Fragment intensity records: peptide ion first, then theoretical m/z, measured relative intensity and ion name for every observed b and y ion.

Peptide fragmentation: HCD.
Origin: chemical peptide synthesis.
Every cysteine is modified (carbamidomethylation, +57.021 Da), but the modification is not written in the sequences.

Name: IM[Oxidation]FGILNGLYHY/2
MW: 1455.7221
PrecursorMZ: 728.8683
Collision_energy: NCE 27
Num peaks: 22
182.081 98 y1
261.127 508 b2
319.140 143 y2
408.195 111 b3
465.217 189 b4
482.203 101 y3
578.301 136 b5
595.287 25 y4
598.809 50 y10^2
638.331 35 b11^2
652.309 148 y5
672.326 153 y11^2
691.385 40 b6
766.352 262 y6
805.428 16 b7
862.449 33 b8
879.436 450 y7
975.533 14 b9
992.520 110 y8
1049.542 373 y9
1196.610 999 y10
1343.645 38 y11

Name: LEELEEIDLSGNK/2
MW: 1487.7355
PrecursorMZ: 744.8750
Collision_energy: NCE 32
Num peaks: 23
147.113 31 y1
243.134 999 b2
261.156 56 y2
318.177 147 y3
372.177 626 b3
373.706 3 y7^2
405.209 314 y4
485.261 72 b4
518.293 210 y5
559.290 5 y10^2
614.303 36 b5
633.320 281 y6
688.333 3 y12^2
743.346 21 b6
746.404 189 y7
856.430 3 b7
875.447 224 y8
971.457 7 b8
1004.490 290 y9
1117.573 149 y10
1228.594 43 b11
1246.616 159 y11
1375.659 29 y12

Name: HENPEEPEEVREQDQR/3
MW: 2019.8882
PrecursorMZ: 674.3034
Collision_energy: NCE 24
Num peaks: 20
175.119 11 y1
267.109 331 b2
303.178 631 y2
381.152 128 b3
465.741 92 y7^2
530.263 33 y8^2
546.263 9 y4
607.247 21 b5
643.310 180 y10^2
707.831 46 y11^2
736.290 72 b6
738.323 10 b12^2
772.353 10 y12^2
820.879 481 y13^2
859.866 999 b14^2
877.901 713 y14^2
923.896 18 b15^2
942.422 302 y15^2
962.385 11 b8
1091.428 33 b9

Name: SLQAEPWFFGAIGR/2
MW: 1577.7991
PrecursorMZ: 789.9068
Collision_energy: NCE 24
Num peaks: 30
175.119 8 y1
201.123 81 b2
232.140 67 y2
329.182 198 b3
345.224 31 y3
400.219 193 b4
416.262 12 y4
473.283 76 y5
477.253 2 y8^2
525.780 84 y9^2
529.262 250 b5
590.301 12 y10^2
620.352 82 y6
625.819 1 y11^2
626.314 8 b6
689.849 62 y12^2
746.391 4 y13^2
767.420 53 y7
812.394 9 b7
953.499 29 y8
959.462 14 b8
1050.552 999 y9
1106.531 10 b9
1163.552 2 b10
1179.595 124 y10
1234.589 7 b11
1250.632 154 y11
1347.673 6 b12
1378.690 19 y12
1404.695 1 b13

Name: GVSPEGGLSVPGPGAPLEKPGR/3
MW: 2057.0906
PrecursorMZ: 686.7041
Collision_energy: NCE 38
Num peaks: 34
157.097 327 b2
165.100 7 y3^2
175.119 88 y1
229.148 9 y4^2
232.140 20 y2
244.129 116 b3
329.193 344 y3
341.182 25 b4
350.211 43 y6^2
398.737 499 y7^2
434.256 79 y8^2
457.288 290 y4
462.767 37 y9^2
470.225 7 b5
511.293 449 y10^2
527.246 9 b6
539.804 175 y11^2
584.267 10 b7
586.331 207 y5
588.330 638 y12^2
637.864 47 y13^2
697.352 7 b8
699.415 160 y6
784.384 10 b9
796.468 999 y7
867.505 92 y8
883.452 12 b10
907.992 12 y19^2
924.526 136 y9
1021.579 119 y10
1078.600 171 y11
1175.653 645 y12
1274.722 24 y13
1361.754 33 y14

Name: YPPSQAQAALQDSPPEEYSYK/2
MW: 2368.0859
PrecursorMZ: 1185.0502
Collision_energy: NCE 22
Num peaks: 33
147.113 118 y1
261.123 494 b2
310.176 179 y2
358.176 47 b3
397.208 403 y3
445.208 102 b4
560.271 364 y4
573.267 278 b5
644.304 327 b6
689.314 184 y5
772.362 358 b7
818.357 31 y6
843.400 460 b8
914.437 418 b9
1012.462 999 y8
1027.521 462 b10
1054.992 626 y19^2
1099.494 851 y9
1103.519 828 y20^2
1155.579 328 b11
1214.521 359 y10
1270.606 653 b12
1342.580 374 y11
1357.638 490 b13
1454.691 51 b14
1455.664 299 y12
1526.701 239 y13
1597.738 159 y14
1680.786 41 b16
1725.797 90 y15
1796.834 102 y16
1809.829 54 b17
1972.892 39 b18

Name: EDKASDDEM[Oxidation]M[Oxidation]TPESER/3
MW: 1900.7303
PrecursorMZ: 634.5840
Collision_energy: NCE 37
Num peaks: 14
175.119 252 y1
245.077 58 b2
309.148 182 y5^2
391.194 208 y3
444.209 68 b4
519.190 51 b9^2
520.236 129 y4
617.289 999 y5
646.268 56 b6
718.337 224 y6
761.295 109 b7
865.372 57 y7
890.337 94 b8
1037.373 53 b9

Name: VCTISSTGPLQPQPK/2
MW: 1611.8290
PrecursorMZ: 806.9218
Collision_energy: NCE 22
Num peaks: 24
147.113 5 y1
244.166 317 y2
260.106 382 b2
361.154 361 b3
372.224 10 y3
469.277 988 y4
474.238 212 b4
561.270 110 b5
570.306 19 y11^2
597.336 124 y5
648.302 47 b6
677.372 105 y13^2
749.350 62 b7
757.388 112 y14^2
806.371 233 b8
864.494 739 y8
965.541 384 y9
1016.508 100 b10
1052.573 478 y10
1139.605 999 y11
1144.567 373 b11
1252.690 250 y12
1353.737 464 y13
1369.678 152 b13

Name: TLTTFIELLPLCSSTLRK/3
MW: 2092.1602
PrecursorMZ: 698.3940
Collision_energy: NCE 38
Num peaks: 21
147.113 56 y1
215.139 351 b2
303.214 19 y2
316.187 48 b3
416.298 11 y3
426.224 32 y7^2
482.766 12 y8^2
517.346 9 y4
531.292 232 y9^2
564.303 11 b5
587.834 48 y10^2
604.378 44 y5
677.387 12 b6
691.410 131 y6
806.429 10 b7
851.440 237 y7
964.524 108 y8
1061.577 999 y9
1174.661 146 y10
1287.745 70 y11
1416.788 73 y12

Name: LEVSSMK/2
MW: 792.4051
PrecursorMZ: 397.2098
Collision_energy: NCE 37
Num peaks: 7
147.113 999 y1
243.134 419 b2
278.153 546 y2
365.185 426 y3
452.217 682 y4
551.286 467 y5
680.328 216 y6

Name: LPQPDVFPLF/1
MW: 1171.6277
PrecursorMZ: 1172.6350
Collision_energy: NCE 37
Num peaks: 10
166.086 94 y1
211.144 999 b2
279.170 219 y2
339.203 406 b3
376.223 403 y3
436.255 61 b4
523.292 93 y4
551.282 315 b5
622.360 342 y5
650.351 109 b6

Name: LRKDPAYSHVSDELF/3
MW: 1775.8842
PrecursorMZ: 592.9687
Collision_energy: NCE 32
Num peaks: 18
166.086 759 y1
257.161 28 b4^2
270.192 16 b2
279.170 64 y2
341.206 27 b6^2
398.287 16 b3
513.314 204 b4
534.783 233 b9^2
584.317 309 b10^2
627.833 97 b11^2
681.404 14 b6
685.347 493 b12^2
749.868 999 b13^2
806.410 231 b14^2
844.468 48 b7
931.500 28 b8
1068.558 32 b9
1167.627 10 b10

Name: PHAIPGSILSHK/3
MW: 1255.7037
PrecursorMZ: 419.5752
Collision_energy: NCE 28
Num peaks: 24
147.113 95 y1
235.119 442 b2
242.648 119 y4^2
258.650 32 b5^2
284.172 177 y2
287.161 31 b6^2
299.190 106 y5^2
306.156 215 b3
330.677 90 b7^2
342.706 91 y6^2
371.204 457 y3
387.219 149 b8^2
419.240 742 b4
419.743 761 y8^2
484.288 999 y4
516.293 25 b5
573.314 203 b6
580.333 109 y11^2
597.372 204 y5
660.346 457 b7
684.404 152 y6
741.425 204 y7
773.430 115 b8
838.478 117 y8

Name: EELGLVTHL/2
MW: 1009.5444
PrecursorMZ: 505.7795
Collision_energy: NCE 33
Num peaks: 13
132.102 24 y1
259.092 463 b2
269.161 850 y2
291.684 22 y5^2
370.208 675 y3
372.177 13 b3
376.737 35 y7^2
429.198 19 b4
469.277 587 y4
582.361 224 y5
639.382 999 y6
752.466 350 y7
881.509 18 y8